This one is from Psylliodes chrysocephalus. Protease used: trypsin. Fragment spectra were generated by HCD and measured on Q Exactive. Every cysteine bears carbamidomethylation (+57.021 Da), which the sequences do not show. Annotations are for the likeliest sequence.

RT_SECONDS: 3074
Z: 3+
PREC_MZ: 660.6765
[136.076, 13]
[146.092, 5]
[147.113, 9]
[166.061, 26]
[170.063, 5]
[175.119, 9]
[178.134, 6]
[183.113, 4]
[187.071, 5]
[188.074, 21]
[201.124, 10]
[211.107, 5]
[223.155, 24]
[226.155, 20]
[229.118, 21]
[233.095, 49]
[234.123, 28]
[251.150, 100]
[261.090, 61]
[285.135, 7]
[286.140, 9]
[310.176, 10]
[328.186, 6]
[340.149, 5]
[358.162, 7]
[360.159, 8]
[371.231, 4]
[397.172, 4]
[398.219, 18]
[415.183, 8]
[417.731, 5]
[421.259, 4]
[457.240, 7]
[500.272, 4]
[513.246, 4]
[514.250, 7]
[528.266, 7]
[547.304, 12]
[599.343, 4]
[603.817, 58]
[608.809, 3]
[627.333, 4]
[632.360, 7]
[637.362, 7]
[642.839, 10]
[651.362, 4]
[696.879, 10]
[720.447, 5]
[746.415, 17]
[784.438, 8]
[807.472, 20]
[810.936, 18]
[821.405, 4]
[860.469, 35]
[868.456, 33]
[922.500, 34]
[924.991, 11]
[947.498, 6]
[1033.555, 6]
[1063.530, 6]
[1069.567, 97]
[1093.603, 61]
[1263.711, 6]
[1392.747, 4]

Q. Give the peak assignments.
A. Imm-Y = 136.076, y1 = 147.113, a2 = 233.095, b2 = 261.090, VEG internal = 286.140, y2 = 310.176, VEV internal = 328.186, EVE-H2O internal = 340.149, EVE internal = 358.162, b3 = 360.159, EVEG internal = 415.183, y3 = 457.240, y9^2+ = 547.304, y11^2+ = 632.360, PKPSVQ internal = 637.362, y12^2+ = 696.879, y13^2+ = 746.415, y14^2+ = 810.936, y15^2+ = 860.469, y7 = 868.456, y16^2+ = 924.991, y9 = 1093.603, y11 = 1263.711, y12 = 1392.747

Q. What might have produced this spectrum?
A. MEVEVEGIPKPSVQFYK
How sure: 99%

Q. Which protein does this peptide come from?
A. Obscurin (PSYICH_LOCUS8494, A0A9P0GFX6), residues 1362 to 1378.

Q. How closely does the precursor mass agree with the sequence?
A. Calculation gives m/z 660.6764, hence an error of +0.1 ppm.

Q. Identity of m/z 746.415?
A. The ion at m/z 746.415 is y13^2+, corresponding to the last 13 residues (VEGIPKPSVQFYK), charge 2+.

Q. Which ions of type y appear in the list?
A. y1, y2, y3, y7, y9, y11, y12, y13, y14, y15 and y16.